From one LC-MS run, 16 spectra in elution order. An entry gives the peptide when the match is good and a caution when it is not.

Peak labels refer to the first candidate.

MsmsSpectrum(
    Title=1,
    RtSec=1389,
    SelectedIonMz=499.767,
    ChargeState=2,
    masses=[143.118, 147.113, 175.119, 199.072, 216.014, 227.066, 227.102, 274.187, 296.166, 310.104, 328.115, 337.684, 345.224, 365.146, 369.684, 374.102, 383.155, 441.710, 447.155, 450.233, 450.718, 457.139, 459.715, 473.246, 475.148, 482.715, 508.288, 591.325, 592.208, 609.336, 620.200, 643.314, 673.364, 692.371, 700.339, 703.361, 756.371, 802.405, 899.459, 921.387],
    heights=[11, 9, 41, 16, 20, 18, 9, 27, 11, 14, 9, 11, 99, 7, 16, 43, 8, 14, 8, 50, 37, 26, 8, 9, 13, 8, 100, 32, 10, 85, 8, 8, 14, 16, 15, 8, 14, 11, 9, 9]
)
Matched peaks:
m/z 147.113: y1
m/z 673.364: y6
m/z 802.405: y7
m/z 899.459: y8
m/z 450.233: y8 2+
Best match: VPEINGQNK (0.75)

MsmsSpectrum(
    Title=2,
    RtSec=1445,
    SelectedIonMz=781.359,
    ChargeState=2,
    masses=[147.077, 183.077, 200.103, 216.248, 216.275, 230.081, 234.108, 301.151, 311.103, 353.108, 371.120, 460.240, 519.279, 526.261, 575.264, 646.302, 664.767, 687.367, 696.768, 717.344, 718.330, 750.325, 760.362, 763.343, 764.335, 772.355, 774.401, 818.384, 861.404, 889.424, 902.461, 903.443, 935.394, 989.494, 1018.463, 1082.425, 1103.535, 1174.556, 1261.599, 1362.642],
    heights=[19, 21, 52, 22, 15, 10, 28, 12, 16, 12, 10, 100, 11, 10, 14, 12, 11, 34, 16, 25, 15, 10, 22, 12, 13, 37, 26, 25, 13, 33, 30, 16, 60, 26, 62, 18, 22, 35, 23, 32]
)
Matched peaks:
m/z 519.279: y5
m/z 687.367: y7
m/z 774.401: y8
m/z 902.461: y10
m/z 989.494: y11
m/z 1103.535: y12
m/z 1261.599: y14
m/z 371.120: b4-NH3
m/z 772.355: parent-H2O 2+
Best match: QN[Deamidated]GSANSGASPASGLDK (0.98)

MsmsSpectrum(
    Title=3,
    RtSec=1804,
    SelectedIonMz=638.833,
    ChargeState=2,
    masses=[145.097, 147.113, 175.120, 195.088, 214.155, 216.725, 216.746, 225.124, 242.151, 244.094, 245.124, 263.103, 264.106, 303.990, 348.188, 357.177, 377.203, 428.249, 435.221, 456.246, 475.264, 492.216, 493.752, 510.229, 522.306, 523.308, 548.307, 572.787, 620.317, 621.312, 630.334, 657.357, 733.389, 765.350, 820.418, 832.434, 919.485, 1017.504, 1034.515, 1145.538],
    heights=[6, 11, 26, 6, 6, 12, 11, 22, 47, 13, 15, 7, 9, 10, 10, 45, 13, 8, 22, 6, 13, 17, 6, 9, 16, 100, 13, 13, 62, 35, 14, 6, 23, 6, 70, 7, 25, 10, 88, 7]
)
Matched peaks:
m/z 147.113: y1
m/z 348.188: y3
m/z 435.221: y4
m/z 548.307: y5
m/z 733.389: y7
m/z 820.418: y8
m/z 919.485: y9
m/z 1034.515: y10
m/z 242.151: b2
m/z 357.177: b3
m/z 456.246: b4
m/z 1145.538: y11-NH3
m/z 572.787: y11-H2O 2+
m/z 225.124: b2-NH3
m/z 214.155: a2
m/z 428.249: a4
m/z 244.094: internal-QD
Best match: LQDVSGQLSNSK isolated at M+1 (0.99)

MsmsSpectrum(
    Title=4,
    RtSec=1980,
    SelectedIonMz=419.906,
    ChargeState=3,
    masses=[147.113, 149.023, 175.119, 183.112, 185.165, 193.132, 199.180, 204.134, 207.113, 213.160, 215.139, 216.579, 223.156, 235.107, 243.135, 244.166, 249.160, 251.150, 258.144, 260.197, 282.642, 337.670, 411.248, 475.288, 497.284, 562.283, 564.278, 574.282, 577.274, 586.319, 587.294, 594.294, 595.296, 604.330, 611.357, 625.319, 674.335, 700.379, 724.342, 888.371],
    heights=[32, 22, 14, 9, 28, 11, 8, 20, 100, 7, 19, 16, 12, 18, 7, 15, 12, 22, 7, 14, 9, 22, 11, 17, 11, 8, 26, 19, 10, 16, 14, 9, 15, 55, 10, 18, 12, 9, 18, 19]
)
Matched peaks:
m/z 147.113: y1
m/z 258.144: y2-H2O
m/z 199.180: a2
Best match: ILENVEVKGEK (0.40)

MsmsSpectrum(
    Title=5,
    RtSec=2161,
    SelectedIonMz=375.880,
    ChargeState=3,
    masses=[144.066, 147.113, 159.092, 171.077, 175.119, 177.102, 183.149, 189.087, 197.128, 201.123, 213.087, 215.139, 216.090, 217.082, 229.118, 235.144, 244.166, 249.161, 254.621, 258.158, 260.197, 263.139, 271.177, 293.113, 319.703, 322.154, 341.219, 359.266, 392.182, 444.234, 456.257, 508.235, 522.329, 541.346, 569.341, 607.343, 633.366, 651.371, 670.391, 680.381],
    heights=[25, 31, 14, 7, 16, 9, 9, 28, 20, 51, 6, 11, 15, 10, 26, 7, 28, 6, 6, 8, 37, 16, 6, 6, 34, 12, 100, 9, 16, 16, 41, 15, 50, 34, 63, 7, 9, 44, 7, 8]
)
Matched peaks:
m/z 147.113: y1
m/z 244.166: y2
m/z 341.219: y3
m/z 217.082: b2
m/z 670.391: b6
m/z 189.087: a2
m/z 456.257: internal-LRAD
Best match: DTLLRADPPK (0.40)

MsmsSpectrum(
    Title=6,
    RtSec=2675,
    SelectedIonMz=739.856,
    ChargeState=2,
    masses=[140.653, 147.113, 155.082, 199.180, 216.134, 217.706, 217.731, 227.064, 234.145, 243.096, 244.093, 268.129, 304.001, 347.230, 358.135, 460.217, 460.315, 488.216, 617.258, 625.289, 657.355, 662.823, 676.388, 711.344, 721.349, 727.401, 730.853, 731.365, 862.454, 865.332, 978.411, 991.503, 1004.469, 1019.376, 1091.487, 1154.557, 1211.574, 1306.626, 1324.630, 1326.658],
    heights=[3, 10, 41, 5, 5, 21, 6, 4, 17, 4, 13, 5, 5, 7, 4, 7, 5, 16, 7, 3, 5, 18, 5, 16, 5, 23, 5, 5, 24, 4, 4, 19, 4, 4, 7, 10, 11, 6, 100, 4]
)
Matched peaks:
m/z 147.113: y1
m/z 234.145: y2
m/z 347.230: y3
m/z 460.315: y4
m/z 676.388: y6
m/z 862.454: y8
m/z 991.503: y9
m/z 1154.557: y10
m/z 1211.574: y11
m/z 1324.630: y12
m/z 662.823: y12 2+
m/z 711.344: y13 2+
m/z 155.082: b2
m/z 268.129: b3
m/z 488.216: b5
m/z 617.258: b6
m/z 216.134: y2-H2O
m/z 1306.626: y12-H2O
m/z 460.217: a5
m/z 730.853: parent-H2O 2+
Best match: GPP[Oxidation]GYEGETDIISK (0.90)

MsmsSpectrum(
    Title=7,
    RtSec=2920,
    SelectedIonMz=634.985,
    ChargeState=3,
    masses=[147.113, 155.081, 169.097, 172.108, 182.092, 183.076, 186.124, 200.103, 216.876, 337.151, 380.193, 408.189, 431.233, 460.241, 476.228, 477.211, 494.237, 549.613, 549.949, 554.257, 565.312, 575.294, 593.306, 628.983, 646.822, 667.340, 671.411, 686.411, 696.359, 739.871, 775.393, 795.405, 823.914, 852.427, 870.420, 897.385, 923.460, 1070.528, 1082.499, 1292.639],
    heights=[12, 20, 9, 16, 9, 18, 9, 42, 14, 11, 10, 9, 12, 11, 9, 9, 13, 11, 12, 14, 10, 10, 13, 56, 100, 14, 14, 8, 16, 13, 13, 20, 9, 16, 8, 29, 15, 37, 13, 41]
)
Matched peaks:
m/z 147.113: y1
m/z 897.385: y7
m/z 1082.499: y8
m/z 1292.639: y10
m/z 646.822: y10 2+
m/z 696.359: y11 2+
m/z 739.871: y12 2+
m/z 775.393: y13 2+
m/z 823.914: y14 2+
m/z 549.613: y14 3+
m/z 852.427: y15 2+
m/z 200.103: b2
m/z 182.092: b2-H2O
m/z 183.076: b2-NH3
m/z 337.151: b4-NH3
m/z 408.189: b5-NH3
m/z 494.237: b6-H2O
m/z 593.306: b7-H2O
m/z 667.340: b13-H2O 2+
m/z 172.108: a2
m/z 628.983: parent-H2O 3+
m/z 155.081: internal-GP
m/z 169.097: internal-PA
m/z 549.949: y14 3+ isotope
Best match: QAGPASVPLK[Carbamidomethyl]SEEEFEK (0.90)

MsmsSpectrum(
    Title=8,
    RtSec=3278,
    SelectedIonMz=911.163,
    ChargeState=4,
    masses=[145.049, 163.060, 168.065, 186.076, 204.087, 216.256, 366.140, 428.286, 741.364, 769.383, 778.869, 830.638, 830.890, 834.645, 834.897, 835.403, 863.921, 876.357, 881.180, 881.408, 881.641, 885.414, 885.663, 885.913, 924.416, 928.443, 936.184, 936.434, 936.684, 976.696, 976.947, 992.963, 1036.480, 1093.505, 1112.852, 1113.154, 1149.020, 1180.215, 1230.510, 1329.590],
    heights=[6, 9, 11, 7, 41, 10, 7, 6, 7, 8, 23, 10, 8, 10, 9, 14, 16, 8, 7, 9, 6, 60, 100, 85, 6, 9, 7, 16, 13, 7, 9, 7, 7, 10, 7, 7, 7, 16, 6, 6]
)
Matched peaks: -
Best match: unidentified

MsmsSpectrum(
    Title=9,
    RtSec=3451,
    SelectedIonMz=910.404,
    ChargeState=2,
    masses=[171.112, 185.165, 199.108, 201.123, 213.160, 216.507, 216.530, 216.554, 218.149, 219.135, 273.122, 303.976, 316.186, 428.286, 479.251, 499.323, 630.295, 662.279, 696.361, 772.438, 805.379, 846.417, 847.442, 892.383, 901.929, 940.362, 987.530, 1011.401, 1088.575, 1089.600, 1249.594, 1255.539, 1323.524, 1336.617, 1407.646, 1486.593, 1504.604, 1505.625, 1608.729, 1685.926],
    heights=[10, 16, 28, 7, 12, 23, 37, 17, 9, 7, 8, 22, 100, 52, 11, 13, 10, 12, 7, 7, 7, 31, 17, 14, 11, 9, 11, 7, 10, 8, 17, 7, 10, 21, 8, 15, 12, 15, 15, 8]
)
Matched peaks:
m/z 219.135: y2
m/z 316.186: y3
m/z 479.251: y4
m/z 940.362: b8
m/z 1011.401: b9
m/z 1504.604: b14
m/z 201.123: y2-H2O
m/z 1323.524: b13-H2O
m/z 662.279: b13-H2O 2+
m/z 1486.593: b14-H2O
Best match: DQNN[Deamidated]HC[Carbamidomethyl]GIATAASYPTV (0.35) or DQN[Deamidated]NHC[Carbamidomethyl]GIATAASYPTV (0.30) or DQ[Deamidated]NNHC[Carbamidomethyl]GIATAASYPTV (0.20)
The fragments leave the site open.

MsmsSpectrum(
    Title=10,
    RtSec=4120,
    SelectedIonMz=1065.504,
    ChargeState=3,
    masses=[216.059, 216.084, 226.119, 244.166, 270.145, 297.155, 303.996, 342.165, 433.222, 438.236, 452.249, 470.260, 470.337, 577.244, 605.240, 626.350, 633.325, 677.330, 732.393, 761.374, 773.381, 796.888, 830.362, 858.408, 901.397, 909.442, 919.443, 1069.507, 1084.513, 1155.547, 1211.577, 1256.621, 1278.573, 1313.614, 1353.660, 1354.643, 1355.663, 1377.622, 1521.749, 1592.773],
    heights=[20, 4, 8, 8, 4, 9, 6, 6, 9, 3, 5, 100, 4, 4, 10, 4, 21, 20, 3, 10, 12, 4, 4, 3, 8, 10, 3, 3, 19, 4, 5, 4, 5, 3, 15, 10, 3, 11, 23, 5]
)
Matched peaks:
m/z 244.166: y2
m/z 858.408: y8
m/z 1084.513: y10
m/z 1155.547: y11
m/z 1256.621: y12
m/z 1353.660: y13
m/z 677.330: y13 2+
m/z 1521.749: y15
m/z 761.374: y15 2+
m/z 1592.773: y16
m/z 796.888: y16 2+
m/z 909.442: y19 2+
m/z 1211.577: y25 2+
m/z 626.350: b6
m/z 773.381: b7
m/z 1278.573: b12
m/z 1377.622: b13
m/z 438.236: b4-H2O
m/z 1313.614: b13-CH4SO
m/z 226.119: internal-PGA
m/z 270.145: internal-APT
m/z 297.155: internal-PGAA
m/z 605.240: internal-PMGGM[Dioxidation]V
Best match: IQDVGLM[Oxidation]PMGGM[Dioxidation]VPGAAPAPTAPEAAEEDVPK (0.25) or IQDVGLM[Oxidation]PM[Dioxidation]GGMVPGAAPAPTAPEAAEEDVPK (0.15)
The fragments leave the site open.

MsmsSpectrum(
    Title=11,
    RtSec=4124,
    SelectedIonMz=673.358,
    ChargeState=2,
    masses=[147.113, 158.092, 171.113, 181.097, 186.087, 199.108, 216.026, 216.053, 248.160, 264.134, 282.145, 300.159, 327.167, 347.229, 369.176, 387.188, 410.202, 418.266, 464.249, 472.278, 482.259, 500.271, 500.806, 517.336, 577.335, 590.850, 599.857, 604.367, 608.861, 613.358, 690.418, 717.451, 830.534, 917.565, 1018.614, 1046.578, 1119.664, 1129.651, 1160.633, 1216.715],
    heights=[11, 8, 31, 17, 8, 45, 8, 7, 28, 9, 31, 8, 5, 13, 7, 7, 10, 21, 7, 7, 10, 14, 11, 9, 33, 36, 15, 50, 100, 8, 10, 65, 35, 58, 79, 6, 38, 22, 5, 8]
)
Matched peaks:
m/z 147.113: y1
m/z 577.335: y5
m/z 690.418: y6
m/z 1046.578: y9
m/z 1160.633: y10
m/z 186.087: b2
m/z 158.092: a2
Best match: NANENLLPGYLK (0.65)

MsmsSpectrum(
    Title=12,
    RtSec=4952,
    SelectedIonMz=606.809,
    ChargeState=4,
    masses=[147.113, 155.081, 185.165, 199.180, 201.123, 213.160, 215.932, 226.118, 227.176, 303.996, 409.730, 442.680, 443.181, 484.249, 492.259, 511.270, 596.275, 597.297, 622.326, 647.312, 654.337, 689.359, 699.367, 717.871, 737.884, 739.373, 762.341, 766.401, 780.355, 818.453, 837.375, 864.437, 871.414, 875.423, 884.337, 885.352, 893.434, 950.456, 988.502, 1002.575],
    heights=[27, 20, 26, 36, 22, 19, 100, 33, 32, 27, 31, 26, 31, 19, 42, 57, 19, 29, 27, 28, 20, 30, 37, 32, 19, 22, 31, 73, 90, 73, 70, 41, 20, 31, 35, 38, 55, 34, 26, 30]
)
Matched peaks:
m/z 147.113: y1
m/z 864.437: y7
m/z 597.297: y10 2+
m/z 689.359: y12 2+
m/z 717.871: y13 2+
m/z 766.401: y14 2+
m/z 511.270: y14 3+
m/z 780.355: b7
m/z 893.434: b8
m/z 647.312: b6-H2O
m/z 762.341: b7-H2O
m/z 875.423: b8-H2O
m/z 226.118: internal-PGA
Best match: AVEHLDDLPGALSELSDLH[Carbamidomethyl]AHK (0.15) or AVEHLDDLPGALSELSDLHAH[Carbamidomethyl]K (0.15) or AVEHLDDLPGALSELSD[Carbamidomethyl]LHAHK (0.10)
The fragments leave the site open.

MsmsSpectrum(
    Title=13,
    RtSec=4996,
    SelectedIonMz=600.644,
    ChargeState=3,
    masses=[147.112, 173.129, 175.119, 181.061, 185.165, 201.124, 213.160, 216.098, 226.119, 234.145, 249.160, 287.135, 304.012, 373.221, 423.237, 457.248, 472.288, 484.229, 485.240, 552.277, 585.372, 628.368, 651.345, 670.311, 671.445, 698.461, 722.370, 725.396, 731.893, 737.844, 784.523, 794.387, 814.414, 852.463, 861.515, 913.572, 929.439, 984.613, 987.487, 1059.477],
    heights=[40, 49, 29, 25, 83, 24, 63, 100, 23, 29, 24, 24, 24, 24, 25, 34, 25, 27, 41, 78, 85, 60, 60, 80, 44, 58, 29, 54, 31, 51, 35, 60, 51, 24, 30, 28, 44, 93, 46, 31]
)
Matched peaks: -
Best match: not identified

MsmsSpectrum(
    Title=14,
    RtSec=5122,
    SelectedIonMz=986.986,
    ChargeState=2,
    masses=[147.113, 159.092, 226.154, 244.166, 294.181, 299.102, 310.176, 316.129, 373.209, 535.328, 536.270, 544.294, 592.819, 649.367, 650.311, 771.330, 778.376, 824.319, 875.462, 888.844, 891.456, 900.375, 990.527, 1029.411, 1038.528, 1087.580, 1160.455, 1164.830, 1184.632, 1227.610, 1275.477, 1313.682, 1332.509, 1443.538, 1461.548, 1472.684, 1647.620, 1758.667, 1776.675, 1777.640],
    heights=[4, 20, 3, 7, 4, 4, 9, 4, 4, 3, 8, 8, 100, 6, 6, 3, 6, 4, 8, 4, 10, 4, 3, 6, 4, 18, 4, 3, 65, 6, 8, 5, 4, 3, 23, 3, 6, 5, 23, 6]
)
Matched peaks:
m/z 147.113: y1
m/z 373.209: y3
m/z 1227.610: y11
m/z 1472.684: y13
Best match: AIDSIMNPGTLEEDIPEK isolated at M+1 (0.45)

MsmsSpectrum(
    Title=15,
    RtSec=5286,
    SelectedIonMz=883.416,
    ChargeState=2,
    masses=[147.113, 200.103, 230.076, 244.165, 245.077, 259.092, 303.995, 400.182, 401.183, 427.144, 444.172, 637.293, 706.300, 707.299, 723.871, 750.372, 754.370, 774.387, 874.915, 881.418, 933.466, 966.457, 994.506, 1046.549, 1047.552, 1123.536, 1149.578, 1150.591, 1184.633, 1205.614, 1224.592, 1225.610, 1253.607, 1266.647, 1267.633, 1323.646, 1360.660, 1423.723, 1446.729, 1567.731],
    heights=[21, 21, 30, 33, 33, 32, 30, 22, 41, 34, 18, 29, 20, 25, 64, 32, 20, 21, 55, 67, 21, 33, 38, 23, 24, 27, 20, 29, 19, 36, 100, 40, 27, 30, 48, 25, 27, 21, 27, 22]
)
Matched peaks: -
Best match: no peptide assigned

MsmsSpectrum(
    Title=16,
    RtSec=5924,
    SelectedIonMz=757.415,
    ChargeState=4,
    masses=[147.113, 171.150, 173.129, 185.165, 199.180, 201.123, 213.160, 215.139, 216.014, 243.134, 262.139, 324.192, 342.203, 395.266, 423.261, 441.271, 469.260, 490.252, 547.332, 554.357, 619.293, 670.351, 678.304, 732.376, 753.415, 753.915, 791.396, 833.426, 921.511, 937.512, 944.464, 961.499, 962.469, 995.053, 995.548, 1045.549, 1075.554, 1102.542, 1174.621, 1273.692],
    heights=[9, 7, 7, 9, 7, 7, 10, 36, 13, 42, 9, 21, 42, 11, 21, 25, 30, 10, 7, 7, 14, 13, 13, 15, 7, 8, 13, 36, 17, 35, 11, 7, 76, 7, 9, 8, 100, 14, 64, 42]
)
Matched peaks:
m/z 147.113: y1
m/z 262.139: y2
m/z 670.351: y6
m/z 937.512: y9
m/z 469.260: y9 2+
m/z 547.332: b15 3+
m/z 921.511: b17 2+
m/z 995.053: b18 2+
m/z 753.415: b21 3+
m/z 199.180: a2
m/z 995.548: b18 2+ isotope
Best match: LLSH[Carbamidomethyl]SLLVTLASHLPSDFTPAVHASLDK (0.15) or LLSHSLLVTLASH[Carbamidomethyl]LPSDFTPAVHASLDK (0.15)
The fragments leave the site open.

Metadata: Sample from Bos taurus. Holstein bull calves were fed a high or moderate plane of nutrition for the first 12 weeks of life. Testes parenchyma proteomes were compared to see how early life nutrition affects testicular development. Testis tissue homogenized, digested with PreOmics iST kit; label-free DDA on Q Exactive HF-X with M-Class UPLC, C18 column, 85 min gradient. Conditions of this sample: material: testes parenchyma. Digestion enzyme: trypsin. Peptides were fragmented with HCD.